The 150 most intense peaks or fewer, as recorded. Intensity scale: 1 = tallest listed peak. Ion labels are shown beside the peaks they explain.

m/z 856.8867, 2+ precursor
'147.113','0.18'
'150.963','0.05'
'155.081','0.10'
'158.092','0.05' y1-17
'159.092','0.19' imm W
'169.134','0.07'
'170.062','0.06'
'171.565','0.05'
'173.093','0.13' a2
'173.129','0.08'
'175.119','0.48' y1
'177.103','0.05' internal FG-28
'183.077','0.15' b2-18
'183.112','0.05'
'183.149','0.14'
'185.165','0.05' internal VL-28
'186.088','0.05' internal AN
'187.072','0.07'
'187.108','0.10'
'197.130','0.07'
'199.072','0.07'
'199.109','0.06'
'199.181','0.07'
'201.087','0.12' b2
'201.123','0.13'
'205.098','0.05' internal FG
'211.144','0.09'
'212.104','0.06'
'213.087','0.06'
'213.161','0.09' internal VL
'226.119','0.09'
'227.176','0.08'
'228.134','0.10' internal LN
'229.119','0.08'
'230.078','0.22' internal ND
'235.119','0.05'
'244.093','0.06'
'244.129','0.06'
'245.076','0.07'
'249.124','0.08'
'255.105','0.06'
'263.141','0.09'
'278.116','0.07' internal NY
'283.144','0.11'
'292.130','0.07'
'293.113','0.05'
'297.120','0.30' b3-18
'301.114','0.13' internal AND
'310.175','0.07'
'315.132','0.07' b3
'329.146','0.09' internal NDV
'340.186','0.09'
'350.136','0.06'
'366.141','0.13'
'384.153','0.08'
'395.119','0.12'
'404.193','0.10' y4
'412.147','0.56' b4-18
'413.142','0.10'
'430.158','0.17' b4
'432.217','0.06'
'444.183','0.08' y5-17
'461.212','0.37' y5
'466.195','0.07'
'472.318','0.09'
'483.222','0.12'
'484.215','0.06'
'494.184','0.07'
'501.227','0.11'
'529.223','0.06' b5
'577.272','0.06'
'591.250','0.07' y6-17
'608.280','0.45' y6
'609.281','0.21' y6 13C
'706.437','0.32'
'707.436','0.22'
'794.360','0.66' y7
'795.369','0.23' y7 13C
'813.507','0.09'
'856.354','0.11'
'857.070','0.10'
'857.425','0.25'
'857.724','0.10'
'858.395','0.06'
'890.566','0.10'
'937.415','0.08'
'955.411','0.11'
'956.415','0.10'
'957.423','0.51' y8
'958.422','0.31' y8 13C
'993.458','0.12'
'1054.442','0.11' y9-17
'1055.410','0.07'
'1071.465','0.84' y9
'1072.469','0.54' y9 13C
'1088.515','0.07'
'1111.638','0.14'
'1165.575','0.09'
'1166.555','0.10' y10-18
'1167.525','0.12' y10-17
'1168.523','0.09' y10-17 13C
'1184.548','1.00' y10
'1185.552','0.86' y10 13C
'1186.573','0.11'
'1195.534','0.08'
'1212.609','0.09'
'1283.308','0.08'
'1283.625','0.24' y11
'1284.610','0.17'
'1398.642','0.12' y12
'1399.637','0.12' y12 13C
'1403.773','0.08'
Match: EANDVLNYWFGGGDR (99%)
Modified residues: none
Formula: C76H105N21O25
Intensity explained: 61%
Bond coverage: 11 of 14
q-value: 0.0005
Precursor neutral mass: 1711.759 Da

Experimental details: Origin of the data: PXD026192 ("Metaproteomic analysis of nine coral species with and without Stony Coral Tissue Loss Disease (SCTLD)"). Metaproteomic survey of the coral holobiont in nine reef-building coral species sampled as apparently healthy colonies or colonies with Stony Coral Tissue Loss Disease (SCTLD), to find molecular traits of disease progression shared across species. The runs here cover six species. Experimental condition: organism: Pseudodiploria clivosa; material: coral nubbin (tissue with skeleton). The peptides come from proteins digested with trypsin. Spectra were acquired on Orbitrap Fusion Lumos.